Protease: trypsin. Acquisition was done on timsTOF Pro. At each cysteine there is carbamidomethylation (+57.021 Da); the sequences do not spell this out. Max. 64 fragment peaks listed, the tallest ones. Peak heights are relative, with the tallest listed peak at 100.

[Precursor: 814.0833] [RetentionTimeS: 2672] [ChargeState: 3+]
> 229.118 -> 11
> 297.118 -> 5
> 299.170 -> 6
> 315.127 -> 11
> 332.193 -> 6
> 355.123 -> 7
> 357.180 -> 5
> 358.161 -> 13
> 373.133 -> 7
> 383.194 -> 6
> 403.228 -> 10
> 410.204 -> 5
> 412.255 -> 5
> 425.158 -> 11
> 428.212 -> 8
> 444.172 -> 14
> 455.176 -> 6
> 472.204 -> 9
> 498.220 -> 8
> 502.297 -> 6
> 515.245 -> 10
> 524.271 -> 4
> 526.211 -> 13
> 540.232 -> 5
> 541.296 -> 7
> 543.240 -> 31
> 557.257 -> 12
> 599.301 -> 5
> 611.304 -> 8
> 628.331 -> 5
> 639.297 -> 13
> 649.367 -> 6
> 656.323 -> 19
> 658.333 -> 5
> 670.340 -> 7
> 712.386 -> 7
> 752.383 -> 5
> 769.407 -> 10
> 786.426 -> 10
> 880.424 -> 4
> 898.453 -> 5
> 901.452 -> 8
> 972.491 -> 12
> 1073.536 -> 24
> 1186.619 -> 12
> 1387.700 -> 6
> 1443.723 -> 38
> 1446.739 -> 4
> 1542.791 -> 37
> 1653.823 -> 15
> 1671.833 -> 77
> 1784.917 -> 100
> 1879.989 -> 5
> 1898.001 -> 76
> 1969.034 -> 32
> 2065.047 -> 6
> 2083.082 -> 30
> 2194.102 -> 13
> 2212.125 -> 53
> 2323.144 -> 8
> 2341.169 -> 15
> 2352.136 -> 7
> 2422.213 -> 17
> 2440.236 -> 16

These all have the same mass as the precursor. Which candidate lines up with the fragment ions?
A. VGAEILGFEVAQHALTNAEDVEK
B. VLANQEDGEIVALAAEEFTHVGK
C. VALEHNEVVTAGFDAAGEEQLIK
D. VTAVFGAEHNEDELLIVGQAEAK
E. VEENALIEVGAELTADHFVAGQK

Answer E: VEENALIEVGAELTADHFVAGQK.

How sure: 99%
Matched peaks:
  332.193 y3
  403.228 y4
  502.297 y5
  649.367 y6
  786.426 y7
  901.452 y8
  972.491 y9
  1073.536 y10
  1186.619 y11
  658.333 y12++
  1443.723 y14
  1542.791 y15
  1671.833 y16
  1784.917 y17
  1898.001 y18
  1969.034 y19
  2083.082 y20
  2212.125 y21
  2341.169 y22
  229.118 b2
  358.161 b3
  472.204 b4
  543.240 b5
  656.323 b6
  769.407 b7
  898.453 b8
  1653.823 y16-H2O
  1879.989 y18-H2O
  2194.102 y21-H2O
  2323.144 y22-H2O
  455.176 b4-NH3
  526.211 b5-NH3
  639.297 b6-NH3
  752.383 b7-NH3
  515.245 a5
  628.331 a6
  2440.236 prec
  297.118 internal ENA-H2O
  299.170 internal NAL
  315.127 internal ENA
  355.123 internal EEN-H2O
  357.180 internal EVGA
  373.133 internal EEN
  412.255 internal NALI
  428.212 internal ENAL
  444.172 internal EENA